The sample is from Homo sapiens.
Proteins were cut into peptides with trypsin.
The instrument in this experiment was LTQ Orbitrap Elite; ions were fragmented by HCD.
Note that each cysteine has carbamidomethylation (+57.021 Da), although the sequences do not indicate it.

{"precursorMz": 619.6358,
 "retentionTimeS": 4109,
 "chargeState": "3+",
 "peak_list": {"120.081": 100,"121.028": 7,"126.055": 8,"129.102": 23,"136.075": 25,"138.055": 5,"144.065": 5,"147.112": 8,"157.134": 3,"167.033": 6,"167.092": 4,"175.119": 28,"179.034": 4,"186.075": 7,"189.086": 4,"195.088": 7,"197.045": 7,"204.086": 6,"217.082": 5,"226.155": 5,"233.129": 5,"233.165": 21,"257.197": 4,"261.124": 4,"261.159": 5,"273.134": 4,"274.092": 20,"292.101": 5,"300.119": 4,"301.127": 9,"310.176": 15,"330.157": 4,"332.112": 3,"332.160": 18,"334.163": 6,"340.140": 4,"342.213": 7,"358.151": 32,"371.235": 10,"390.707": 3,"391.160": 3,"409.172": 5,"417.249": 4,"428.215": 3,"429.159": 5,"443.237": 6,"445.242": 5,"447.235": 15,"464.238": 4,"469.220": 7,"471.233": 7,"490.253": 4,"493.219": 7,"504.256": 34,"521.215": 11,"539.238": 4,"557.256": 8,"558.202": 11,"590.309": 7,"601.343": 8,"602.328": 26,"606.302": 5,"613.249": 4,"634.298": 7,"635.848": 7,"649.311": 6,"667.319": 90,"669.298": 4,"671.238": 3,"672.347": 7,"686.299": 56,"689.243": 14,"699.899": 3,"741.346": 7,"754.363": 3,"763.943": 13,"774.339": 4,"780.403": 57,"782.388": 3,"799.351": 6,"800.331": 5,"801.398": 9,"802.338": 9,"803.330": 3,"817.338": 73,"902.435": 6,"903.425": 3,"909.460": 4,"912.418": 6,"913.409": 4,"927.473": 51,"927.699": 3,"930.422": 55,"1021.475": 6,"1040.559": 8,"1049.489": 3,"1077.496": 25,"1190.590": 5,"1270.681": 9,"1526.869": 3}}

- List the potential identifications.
  KPSDEEMLFIYGHYK
Match probability: 0.99
Lower-ranked matches: none

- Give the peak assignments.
  120.081 (Imm-F); 667.319 (y5); 817.338 (b7); 780.403 (y6); 686.299 (b6); 930.422 (b8); 927.473 (y7); 504.256 (y4); 358.151 (int YGH); 136.075 (Imm-Y); 1077.496 (b9); 129.102 (y1-H2O); 233.165 (int LF-CO); 310.176 (y2); 447.235 (y3); 689.243 (int PSDEEM); 558.202 (int PSDEE); 521.215 (int YGHY); 301.127 (int HY); 1040.559 (y8); 557.256 (b5); 147.112 (y1); 471.233 (int IYGH); 195.088 (int GH); 912.418 (b8-H2O); 334.163 (y5²⁺); 261.159 (int LF); 226.155 (b2); 429.159 (int PSDE); 409.172 (b7²⁺); 167.092 (int GH-CO); 300.119 (int PSD); 464.238 (y7²⁺); 273.134 (int HY-CO); 1049.489 (a9); 390.707 (y6²⁺); 428.215 (b4)